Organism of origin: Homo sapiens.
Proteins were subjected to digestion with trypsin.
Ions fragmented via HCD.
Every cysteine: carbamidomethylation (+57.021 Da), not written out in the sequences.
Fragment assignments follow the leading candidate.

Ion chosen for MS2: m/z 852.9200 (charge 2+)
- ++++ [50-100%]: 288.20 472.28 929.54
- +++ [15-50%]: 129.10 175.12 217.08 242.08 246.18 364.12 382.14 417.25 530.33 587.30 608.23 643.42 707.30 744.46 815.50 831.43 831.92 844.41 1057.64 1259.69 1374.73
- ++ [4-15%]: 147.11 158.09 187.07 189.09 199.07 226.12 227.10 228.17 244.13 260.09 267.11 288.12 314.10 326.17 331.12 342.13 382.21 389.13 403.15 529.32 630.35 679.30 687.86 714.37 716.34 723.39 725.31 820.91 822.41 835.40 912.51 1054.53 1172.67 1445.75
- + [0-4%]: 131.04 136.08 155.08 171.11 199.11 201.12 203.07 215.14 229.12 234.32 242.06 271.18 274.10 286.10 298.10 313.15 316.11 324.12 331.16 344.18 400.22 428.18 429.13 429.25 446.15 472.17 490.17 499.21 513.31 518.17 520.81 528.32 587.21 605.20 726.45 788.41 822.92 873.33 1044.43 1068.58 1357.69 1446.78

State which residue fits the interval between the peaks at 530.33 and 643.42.
Subtraction gives 113.09, which matches the residue mass of leucine or isoleucine (L/I) (113.08).

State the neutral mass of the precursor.
1703.825 Da, i.e. (m/z − 1.00728) × 2.

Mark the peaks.
175.12: y(1) +R | 288.20: y(2) +L | 417.25: y(3) +E | 530.33: y(4) +L | 643.42: y(5) +I | 744.46: y(6) +T | 815.50: y(7) +A | 929.54: y(8) +N | 1057.64: y(9) +K | 529.32: y(9)^2+ | 1172.67: y(10) +D | 1259.69: y(11) +S | 630.35: y(11)^2+ | 1374.73: y(12) +D | 687.86: y(12)^2+ | 1445.75: y(13) +A | 723.39: y(13)^2+ | 131.04: b(1) +(carb)-S | 260.09: b(2) +E | 331.12: b(3) +A | 446.15: b(4) +D | 158.09: y(1)-17 | 271.18: y(2)-17 | 400.22: y(3)-17 | 513.31: y(4)-17 | 726.45: y(6)-18 | 912.51: y(8)-17 | 520.81: y(9)-17^2+ | 1357.69: y(12)-17 | 714.37: y(13)-18^2+ | 242.08: b(2)-18 | 873.33: b(8)-17 | 1044.43: b(10)-18 | 844.41: precursor-17^2+ | 187.07: internal AD | 203.07: internal DS | 215.14: internal TI | 244.13: internal DK | 274.10: internal ADS | 298.10: internal EAD-18 | 313.15: internal SDK-18 | 316.11: internal EAD | 331.16: internal SDK | 389.13: internal ADSD | 403.15: internal EADS

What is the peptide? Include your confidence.
#1 (carb)-SEADSDKNATILELR [99%]

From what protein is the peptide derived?
Desmoplakin (DSP, P15924), residues 1739 to 1753.